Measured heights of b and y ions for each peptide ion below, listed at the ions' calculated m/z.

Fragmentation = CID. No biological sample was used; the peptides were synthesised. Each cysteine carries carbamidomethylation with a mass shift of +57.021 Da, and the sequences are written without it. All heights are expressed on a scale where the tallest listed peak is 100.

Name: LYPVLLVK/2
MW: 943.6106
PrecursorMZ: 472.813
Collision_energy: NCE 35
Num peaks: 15
147.113 1 y1
246.181 1 y2
277.155 36 b2
286.213 1 y5²⁺
334.739 32 y6²⁺
359.265 1 y3
374.207 1 b3
416.271 1 y7²⁺
473.276 1 b4
571.418 1 y5
586.360 1 b5
668.471 100 y6
699.444 1 b6
798.512 1 b7
831.534 1 y7

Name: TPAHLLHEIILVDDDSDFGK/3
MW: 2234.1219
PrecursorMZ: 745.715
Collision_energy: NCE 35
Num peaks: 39
270.145 1 b3
277.134 1 y5²⁺
317.190 1 b6²⁺
334.648 2 y6²⁺
351.203 3 y3
385.719 4 b7²⁺
392.161 2 y7²⁺
450.240 6 b8²⁺
466.230 4 y4
499.209 2 y9²⁺
506.782 41 b9²⁺
520.288 5 b5
563.324 80 b10²⁺
612.293 19 y11²⁺
619.866 100 b11²⁺
633.372 13 b6
668.289 9 y6
669.401 68 b12²⁺
726.914 55 b13²⁺
733.357 6 y13²⁺
770.431 5 b7
783.316 14 y7
784.428 19 b14²⁺
801.886 4 y14²⁺
858.428 8 y15²⁺
898.342 56 y8
899.473 34 b8
942.971 12 b17²⁺
983.499 4 y17²⁺
997.411 45 y9
1012.557 16 b9
1016.505 11 b18²⁺
1019.018 17 y18²⁺
1045.016 6 b19²⁺
1110.495 29 y10
1125.641 7 b10
1223.579 3 y11
1238.726 3 b11
1336.663 1 y12

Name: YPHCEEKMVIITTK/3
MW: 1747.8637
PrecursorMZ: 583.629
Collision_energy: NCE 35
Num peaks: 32
175.108 3 y3²⁺
248.160 4 y2
261.123 23 b2
288.192 3 y5²⁺
344.131 2 b5²⁺
349.208 8 y3
398.182 6 b3
403.246 18 y7²⁺
408.653 14 b6²⁺
462.292 20 y4
467.294 13 y8²⁺
472.700 23 b7²⁺
531.815 48 y9²⁺
538.220 25 b8²⁺
558.213 11 b4
575.376 100 y5
587.755 2 b9²⁺
596.336 1 y10²⁺
644.297 7 b10²⁺
674.445 36 y6
676.352 33 y11²⁺
687.255 21 b5
744.881 100 y12²⁺
751.363 6 b12²⁺
793.407 25 y13²⁺
801.886 10 b13²⁺
805.485 23 y7
816.298 12 b6
933.580 2 y8
944.393 9 b7
1075.434 1 b8
1191.665 1 y10

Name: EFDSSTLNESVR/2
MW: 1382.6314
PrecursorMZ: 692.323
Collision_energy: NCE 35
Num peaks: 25
274.187 7 y2
277.118 5 b2
359.198 1 y6²⁺
361.219 34 y3
392.145 4 b3
409.722 1 y7²⁺
453.238 1 y8²⁺
479.177 10 b4
490.262 35 y4
496.754 2 y9²⁺
566.209 6 b5
604.305 100 y5
627.802 1 y11²⁺
667.257 5 b6
717.389 52 y6
780.341 11 b7
818.437 63 y7
894.384 4 b8
905.469 42 y8
992.501 23 y9
1023.427 7 b9
1107.528 29 y10
1110.459 3 b10
1209.527 4 b11
1254.596 1 y11

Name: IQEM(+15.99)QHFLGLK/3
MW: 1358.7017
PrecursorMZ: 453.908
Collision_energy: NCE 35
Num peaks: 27
147.113 2 y1
159.113 1 y3²⁺
242.150 23 b2
260.197 1 y2
289.189 1 y5²⁺
317.218 3 y3
357.719 2 y6²⁺
371.193 3 b3
392.176 3 b6²⁺
430.302 4 y4
465.711 1 b7²⁺
495.266 8 y8²⁺
522.253 1 b8²⁺
550.763 100 b9²⁺
559.787 90 y9²⁺
577.371 7 y5
607.305 5 b10²⁺
623.816 84 y10²⁺
646.286 1 b5
714.430 2 y6
783.345 1 b6
842.488 1 y7
930.414 1 b7
989.524 1 y8
1043.498 1 b8
1100.519 1 b9
1118.566 1 y9

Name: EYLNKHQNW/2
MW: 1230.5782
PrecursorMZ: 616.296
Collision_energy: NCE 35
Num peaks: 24
205.097 7 y1
292.632 1 y4²⁺
293.113 13 b2
319.140 18 y2
324.671 1 b5²⁺
356.680 2 y5²⁺
393.201 3 b6²⁺
406.197 3 b3
413.701 16 y6²⁺
447.199 13 y3
457.230 12 b7²⁺
470.243 47 y7²⁺
514.251 100 b8²⁺
520.240 4 b4
551.775 39 y8²⁺
584.258 32 y4
648.335 3 b5
712.353 23 y5
785.394 4 b6
826.395 41 y6
913.453 24 b7
939.480 22 y7
1027.496 7 b8
1102.543 1 y8

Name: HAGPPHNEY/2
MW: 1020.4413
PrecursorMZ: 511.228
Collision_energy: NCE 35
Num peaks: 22
182.081 1 y1
182.092 1 b4²⁺
209.103 26 b2
230.619 1 b5²⁺
266.125 3 b3
299.148 9 b6²⁺
311.124 1 y2
356.170 27 b7²⁺
363.178 1 b4
378.669 1 y6²⁺
420.691 100 b8²⁺
425.167 6 y3
442.698 1 y8²⁺
460.230 5 b5
562.226 3 y4
597.289 28 b6
659.278 3 y5
711.332 8 b7
756.331 8 y6
813.353 39 y7
840.375 1 b8
884.390 11 y8

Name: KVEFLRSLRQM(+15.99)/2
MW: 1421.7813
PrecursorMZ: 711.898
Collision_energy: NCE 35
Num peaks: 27
228.171 3 b2
294.112 5 y2
309.186 1 b5²⁺
357.213 6 b3
387.237 1 b6²⁺
450.213 5 y3
460.261 6 y7²⁺
487.295 3 b8²⁺
504.282 4 b4
533.795 66 y8²⁺
563.297 6 y4
565.346 62 b9²⁺
598.316 5 y9²⁺
617.366 9 b5
629.375 100 b10²⁺
647.850 14 y10²⁺
650.329 24 y5
773.467 13 b6
806.430 3 y6
860.499 6 b7
919.514 4 y7
973.583 6 b8
1066.583 3 y8
1129.684 13 b9
1195.625 3 y9
1257.743 4 b10
1294.694 1 y10

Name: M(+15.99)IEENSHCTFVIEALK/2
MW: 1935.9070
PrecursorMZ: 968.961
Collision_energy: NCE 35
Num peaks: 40
331.234 28 y3
390.169 23 b3
460.277 52 y4
509.192 3 b8²⁺
519.212 13 b4
540.792 2 y9²⁺
559.716 6 b9²⁺
573.361 56 y5
609.321 17 y10²⁺
633.250 28 b10²⁺
633.255 28 b5
672.429 34 y6
682.784 56 b11²⁺
709.858 19 y12²⁺
720.287 16 b6
739.326 26 b12²⁺
774.380 44 y13²⁺
803.847 39 b13²⁺
819.497 39 y7
838.901 100 y14²⁺
839.366 100 b14²⁺
857.346 25 b7
895.443 16 y15²⁺
895.908 16 b15²⁺
920.545 31 y8
1017.376 12 b8
1080.576 86 y9
1118.424 20 b9
1217.635 94 y10
1265.493 45 b10
1304.667 61 y11
1364.561 87 b11
1418.710 59 y12
1477.645 44 b12
1547.752 25 y13
1606.688 35 b13
1676.795 9 y14
1677.725 28 b14
1789.879 1 y15
1790.809 18 b15

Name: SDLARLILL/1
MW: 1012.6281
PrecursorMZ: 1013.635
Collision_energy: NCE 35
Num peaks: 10
316.150 1 b3
387.187 1 b4
543.289 5 b5
627.455 1 y5
656.373 2 b6
698.492 5 y6
769.457 5 b7
811.576 100 y7
882.541 13 b8
926.603 1 y8

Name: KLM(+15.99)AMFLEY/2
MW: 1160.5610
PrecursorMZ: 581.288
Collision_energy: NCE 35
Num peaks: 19
182.081 27 y1
242.186 1 b2
296.153 1 b5²⁺
311.124 12 y2
369.688 1 b6²⁺
389.222 6 b3
424.208 10 y3
426.230 9 b7²⁺
460.259 4 b4
490.751 45 b8²⁺
571.276 22 y4
591.299 23 b5
702.317 2 y5
738.368 23 b6
773.354 4 y6
851.452 48 b7
920.389 1 y7
980.494 100 b8
1033.473 1 y8

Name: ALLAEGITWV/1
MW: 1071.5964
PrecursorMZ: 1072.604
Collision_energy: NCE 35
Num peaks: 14
304.166 1 y2
369.250 2 b4
405.213 1 y3
498.292 7 b5
518.297 1 y4
555.314 12 b6
575.319 9 y5
668.398 43 b7
704.361 7 y6
769.445 44 b8
775.398 7 y7
888.483 8 y8
955.525 100 b9
1001.567 1 y9

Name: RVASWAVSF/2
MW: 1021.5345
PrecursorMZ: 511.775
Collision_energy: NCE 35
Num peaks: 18
166.086 16 y1
253.118 67 y2
256.177 1 b2
327.214 2 b3
336.185 2 b6²⁺
352.187 7 y3
385.719 16 b7²⁺
414.246 4 b4
423.224 4 y4
429.235 52 b8²⁺
600.325 7 b5
609.303 1 y5
671.362 15 b6
696.335 1 y6
767.372 1 y7
770.431 100 b7
857.463 25 b8
866.441 1 y8

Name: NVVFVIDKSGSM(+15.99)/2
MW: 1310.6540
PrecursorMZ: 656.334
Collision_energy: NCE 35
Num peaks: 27
214.119 15 b2
253.085 8 y2
310.107 9 y3
313.187 55 b3
377.176 1 y7²⁺
397.139 18 y4
426.710 1 y8²⁺
458.269 1 b8²⁺
460.255 39 b4
500.244 1 y9²⁺
525.234 40 y5
530.295 2 b10²⁺
549.779 21 y10²⁺
559.324 65 b5
573.811 9 b11²⁺
599.313 4 y11²⁺
640.261 71 y6
672.408 30 b6
753.345 100 y7
787.435 22 b7
852.413 55 y8
915.530 22 b8
999.482 94 y9
1002.562 26 b9
1059.583 14 b10
1098.550 45 y10
1146.615 20 b11